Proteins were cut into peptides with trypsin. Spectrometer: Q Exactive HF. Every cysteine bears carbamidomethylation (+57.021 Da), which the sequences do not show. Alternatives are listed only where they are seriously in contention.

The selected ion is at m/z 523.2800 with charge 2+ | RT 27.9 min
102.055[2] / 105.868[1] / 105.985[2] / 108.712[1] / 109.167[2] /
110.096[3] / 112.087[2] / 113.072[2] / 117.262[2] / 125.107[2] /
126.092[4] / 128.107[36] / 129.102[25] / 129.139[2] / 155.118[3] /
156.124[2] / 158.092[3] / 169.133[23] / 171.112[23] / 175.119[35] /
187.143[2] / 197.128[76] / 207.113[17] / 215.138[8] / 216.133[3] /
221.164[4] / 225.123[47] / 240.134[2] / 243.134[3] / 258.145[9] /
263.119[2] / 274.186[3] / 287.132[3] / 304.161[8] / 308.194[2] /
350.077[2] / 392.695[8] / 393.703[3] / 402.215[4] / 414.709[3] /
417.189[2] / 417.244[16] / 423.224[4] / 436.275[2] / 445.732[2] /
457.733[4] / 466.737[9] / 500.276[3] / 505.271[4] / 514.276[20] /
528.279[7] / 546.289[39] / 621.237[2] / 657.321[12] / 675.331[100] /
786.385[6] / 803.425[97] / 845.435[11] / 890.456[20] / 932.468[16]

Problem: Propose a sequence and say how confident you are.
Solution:
  LEKEELER - 99%

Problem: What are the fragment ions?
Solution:
102.055 immonium E
112.087 immonium R-NH3
158.092 y1-NH3+
175.119 y1+
215.138 a2+
225.123 b2-H2O+
240.134 internal-EK-H2O
243.134 b2+
258.145 internal-EK
287.132 y2-NH3+
304.161 y2+
393.703 y6-NH3++
402.215 y6++
417.244 y3+
457.733 y7-H2O++
466.737 y7++
500.276 b4+
514.276 precursor-H2O++
528.279 y4-H2O+
546.289 y4+
657.321 y5-H2O+
675.331 y5+
803.425 y6+
932.468 y7+

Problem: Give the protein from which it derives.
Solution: TGF-beta-activated kinase 1 and MAP3K7-binding protein 3 (TAB3, Q8N5C8), residues 535 to 542.

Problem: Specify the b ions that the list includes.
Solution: b2 and b4.